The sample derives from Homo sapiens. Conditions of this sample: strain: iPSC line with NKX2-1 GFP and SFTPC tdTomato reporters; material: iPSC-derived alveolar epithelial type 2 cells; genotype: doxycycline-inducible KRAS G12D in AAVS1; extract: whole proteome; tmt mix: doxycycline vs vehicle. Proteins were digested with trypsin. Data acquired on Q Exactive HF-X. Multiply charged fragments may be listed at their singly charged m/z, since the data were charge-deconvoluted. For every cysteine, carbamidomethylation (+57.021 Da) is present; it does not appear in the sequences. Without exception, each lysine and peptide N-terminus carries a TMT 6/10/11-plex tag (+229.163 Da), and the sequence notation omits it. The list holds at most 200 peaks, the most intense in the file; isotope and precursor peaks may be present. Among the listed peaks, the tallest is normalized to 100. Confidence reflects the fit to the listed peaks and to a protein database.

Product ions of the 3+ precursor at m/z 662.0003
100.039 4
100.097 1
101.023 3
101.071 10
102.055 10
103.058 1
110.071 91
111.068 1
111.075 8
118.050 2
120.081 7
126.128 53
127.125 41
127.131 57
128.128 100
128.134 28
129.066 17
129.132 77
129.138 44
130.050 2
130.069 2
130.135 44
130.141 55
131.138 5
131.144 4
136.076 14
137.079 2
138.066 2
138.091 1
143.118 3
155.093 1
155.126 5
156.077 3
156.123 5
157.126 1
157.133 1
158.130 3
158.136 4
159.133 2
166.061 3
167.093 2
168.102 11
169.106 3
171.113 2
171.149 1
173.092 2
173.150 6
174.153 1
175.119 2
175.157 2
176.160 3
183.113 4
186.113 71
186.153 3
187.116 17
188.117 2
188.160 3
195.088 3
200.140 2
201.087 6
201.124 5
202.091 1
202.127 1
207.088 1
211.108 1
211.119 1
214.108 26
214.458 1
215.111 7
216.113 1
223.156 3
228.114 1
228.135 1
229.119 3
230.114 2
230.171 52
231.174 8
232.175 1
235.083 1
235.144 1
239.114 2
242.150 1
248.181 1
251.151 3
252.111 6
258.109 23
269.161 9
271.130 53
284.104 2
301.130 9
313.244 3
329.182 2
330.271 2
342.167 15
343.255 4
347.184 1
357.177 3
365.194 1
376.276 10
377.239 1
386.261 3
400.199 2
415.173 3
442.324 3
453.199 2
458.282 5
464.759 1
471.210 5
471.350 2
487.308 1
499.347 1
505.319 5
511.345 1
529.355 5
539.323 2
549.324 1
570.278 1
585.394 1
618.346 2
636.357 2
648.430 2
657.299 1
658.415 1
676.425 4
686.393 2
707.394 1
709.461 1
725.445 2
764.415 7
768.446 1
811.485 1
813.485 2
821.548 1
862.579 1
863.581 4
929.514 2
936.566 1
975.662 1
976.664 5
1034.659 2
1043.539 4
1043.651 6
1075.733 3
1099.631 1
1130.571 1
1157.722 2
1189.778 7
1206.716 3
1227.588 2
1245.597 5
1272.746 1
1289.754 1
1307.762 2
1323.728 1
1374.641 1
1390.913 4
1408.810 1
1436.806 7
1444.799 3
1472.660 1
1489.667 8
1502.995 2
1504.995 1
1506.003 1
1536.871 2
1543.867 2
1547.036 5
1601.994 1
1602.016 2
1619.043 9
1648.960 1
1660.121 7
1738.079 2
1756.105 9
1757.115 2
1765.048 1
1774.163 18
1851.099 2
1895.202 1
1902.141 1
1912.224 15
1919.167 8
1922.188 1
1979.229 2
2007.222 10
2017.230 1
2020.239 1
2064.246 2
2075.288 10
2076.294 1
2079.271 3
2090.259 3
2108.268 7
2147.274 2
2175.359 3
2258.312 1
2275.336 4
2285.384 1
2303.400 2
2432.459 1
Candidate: LVSFHDDSDEDLLHI
Reliability: very high
Alternatives: n/a
Modified residues: only the fixed ones
Theoretical neutral mass: 1982.9788 Da
Bond coverage: 12 of 14
Protein match: Cation-independent mannose-6-phosphate receptor (IGF2R, P11717)
Observed mass: 1982.979 Da
Stretches of unproven order: H14-I15
Peaks accounted for: [(102.06, "Imm-E"), (103.06, "Imm-E M+1"), (110.07, "Imm-H"), (111.08, "Imm-H M+1"), (120.08, "Imm-F"), (126.13, "tag reporter"), (127.13, "tag reporter"), (127.13, "tag reporter"), (128.13, "tag reporter"), (128.13, "tag reporter"), (129.13, "tag reporter"), (129.14, "tag reporter"), (130.14, "tag reporter"), (130.14, "tag reporter"), (131.14, "tag reporter"), (131.14, "tag reporter"), (230.17, "intact tag"), (231.17, "intact tag M+1"), (232.18, "intact tag M+2"), (251.15, "y2-H2O"), (269.16, "y2"), (343.26, "b1"), (442.32, "b2"), (464.76, "b6^2"), (511.35, "b3-H2O"), (529.36, "b3"), (648.43, "a4"), (658.42, "b4-H2O"), (676.43, "b4"), (813.49, "b5"), (1043.54, "b7"), (1130.57, "b8"), (1227.59, "b9-H2O"), (1245.60, "b9"), (1374.64, "b10"), (1489.67, "b11")]